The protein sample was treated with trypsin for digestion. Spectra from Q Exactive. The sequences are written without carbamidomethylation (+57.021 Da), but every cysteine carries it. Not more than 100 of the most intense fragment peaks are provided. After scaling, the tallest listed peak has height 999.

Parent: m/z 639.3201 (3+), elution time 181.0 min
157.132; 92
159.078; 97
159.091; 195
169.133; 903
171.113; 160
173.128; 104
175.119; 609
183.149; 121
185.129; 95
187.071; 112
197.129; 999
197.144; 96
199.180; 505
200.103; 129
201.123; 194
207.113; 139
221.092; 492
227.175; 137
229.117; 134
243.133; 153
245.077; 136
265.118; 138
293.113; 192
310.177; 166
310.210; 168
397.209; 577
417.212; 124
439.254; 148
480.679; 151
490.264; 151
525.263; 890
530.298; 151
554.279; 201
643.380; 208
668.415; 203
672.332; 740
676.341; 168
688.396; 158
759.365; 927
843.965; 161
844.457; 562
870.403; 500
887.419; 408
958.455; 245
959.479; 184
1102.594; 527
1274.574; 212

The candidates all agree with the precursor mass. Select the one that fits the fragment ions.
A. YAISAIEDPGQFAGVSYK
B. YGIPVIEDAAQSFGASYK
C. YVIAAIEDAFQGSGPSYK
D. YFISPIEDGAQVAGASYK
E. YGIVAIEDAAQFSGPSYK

Choice B (YGIPVIEDAAQSFGASYK). Compare the matched b and y ions: 2 for A, 10 for B, 2 for C, 3 for D and 3 for E.

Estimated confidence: 99%
Peak annotations:
221.092 b2+
310.177 y2+
310.210 int IPV
397.209 y3+
439.254 int PVIE
525.263 y5+
530.298 b5+
554.279 int PVIED
643.380 b6+
672.332 y6+
759.365 y7+
870.403 y8-NH3+
887.419 y8+
958.455 y9+